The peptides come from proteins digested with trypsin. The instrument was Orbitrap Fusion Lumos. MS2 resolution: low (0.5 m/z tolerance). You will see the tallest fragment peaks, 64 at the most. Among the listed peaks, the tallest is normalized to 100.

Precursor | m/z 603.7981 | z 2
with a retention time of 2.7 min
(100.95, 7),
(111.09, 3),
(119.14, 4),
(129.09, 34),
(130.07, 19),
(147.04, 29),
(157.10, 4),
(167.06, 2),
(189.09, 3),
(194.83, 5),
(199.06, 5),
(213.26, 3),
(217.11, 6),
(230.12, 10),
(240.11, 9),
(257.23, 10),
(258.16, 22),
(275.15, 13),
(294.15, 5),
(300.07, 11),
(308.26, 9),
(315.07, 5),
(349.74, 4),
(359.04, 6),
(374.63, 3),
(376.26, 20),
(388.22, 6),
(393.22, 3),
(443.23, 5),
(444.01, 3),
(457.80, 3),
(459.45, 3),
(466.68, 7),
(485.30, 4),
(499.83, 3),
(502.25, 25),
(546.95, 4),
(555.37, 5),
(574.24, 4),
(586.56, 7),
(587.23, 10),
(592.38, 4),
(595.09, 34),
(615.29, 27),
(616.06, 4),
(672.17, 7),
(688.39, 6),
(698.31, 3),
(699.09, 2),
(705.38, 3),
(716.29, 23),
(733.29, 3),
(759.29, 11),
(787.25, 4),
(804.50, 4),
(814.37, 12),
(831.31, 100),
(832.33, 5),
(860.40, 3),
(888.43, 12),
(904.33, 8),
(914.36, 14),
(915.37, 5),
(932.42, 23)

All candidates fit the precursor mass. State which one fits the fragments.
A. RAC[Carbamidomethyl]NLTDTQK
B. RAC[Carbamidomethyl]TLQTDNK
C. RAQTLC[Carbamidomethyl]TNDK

A - RAC[Carbamidomethyl]NLTDTQK. Count of matched b and y ions: 14 for A, 4 for B and 3 for C.

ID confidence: 99%
Ions assigned:
147.04	y1
275.15	y2
376.26	y3
592.38	y5
705.38	y6
388.22	b3
502.25	b4
615.29	b5
308.26	b5^2
716.29	b6
831.31	b7
932.42	b8
257.23	y2-H2O
258.16	y2-NH3
574.24	y5-H2O
485.30	b4-NH3
698.31	b6-H2O
814.37	b7-NH3
914.36	b8-H2O
129.09	a1 or y1-H2O
595.09	p-H2O^2
832.33	b7 M+1